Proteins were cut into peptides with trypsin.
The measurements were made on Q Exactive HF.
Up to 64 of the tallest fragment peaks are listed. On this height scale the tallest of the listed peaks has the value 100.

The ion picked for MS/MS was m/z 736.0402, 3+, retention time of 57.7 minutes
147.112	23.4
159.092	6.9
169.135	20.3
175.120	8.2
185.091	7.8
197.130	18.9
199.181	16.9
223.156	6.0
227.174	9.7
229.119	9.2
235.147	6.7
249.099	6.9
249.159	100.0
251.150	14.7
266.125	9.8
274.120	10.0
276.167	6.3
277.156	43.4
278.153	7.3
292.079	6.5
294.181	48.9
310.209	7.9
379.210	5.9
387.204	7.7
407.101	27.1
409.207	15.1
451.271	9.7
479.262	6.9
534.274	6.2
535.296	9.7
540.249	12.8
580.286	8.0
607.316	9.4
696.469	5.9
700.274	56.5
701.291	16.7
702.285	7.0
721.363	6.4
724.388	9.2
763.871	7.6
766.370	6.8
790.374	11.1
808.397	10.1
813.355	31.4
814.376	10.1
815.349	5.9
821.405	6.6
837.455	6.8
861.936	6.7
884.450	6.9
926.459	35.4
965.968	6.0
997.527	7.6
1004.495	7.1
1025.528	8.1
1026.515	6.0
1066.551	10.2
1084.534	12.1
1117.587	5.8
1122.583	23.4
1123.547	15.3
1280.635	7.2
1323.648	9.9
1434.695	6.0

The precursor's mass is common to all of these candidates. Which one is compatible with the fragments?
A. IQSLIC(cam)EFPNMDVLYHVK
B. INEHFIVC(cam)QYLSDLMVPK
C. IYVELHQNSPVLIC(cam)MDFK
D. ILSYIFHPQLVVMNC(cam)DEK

Answer C: IYVELHQNSPVLIC(cam)MDFK.

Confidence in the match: 0.99
Assigned peaks: {"147.112": "y1", "169.135": "int(PV-CO)", "185.091": "int(SP)", "197.130": "int(PV)", "199.181": "int(LI-CO)", "223.156": "int(LH-CO)", "227.174": "int(LI)", "229.119": "int(VE)", "249.159": "a2", "251.150": "int(LH)", "266.125": "int(HQ)", "274.120": "int(IC(cam))", "277.156": "b2", "292.079": "int(C(cam)M)", "294.181": "y2", "379.210": "int(LHQ)", "387.204": "int(LIC(cam))", "409.207": "y3", "479.262": "int(VELH)", "540.249": "y4", "700.274": "y5", "813.355": "y6", "926.459": "y7", "997.527": "b8", "1025.528": "y8", "1066.551": "b9-H2O", "1084.534": "b9", "1122.583": "y9", "1323.648": "y11", "1434.695": "y12-NH3"}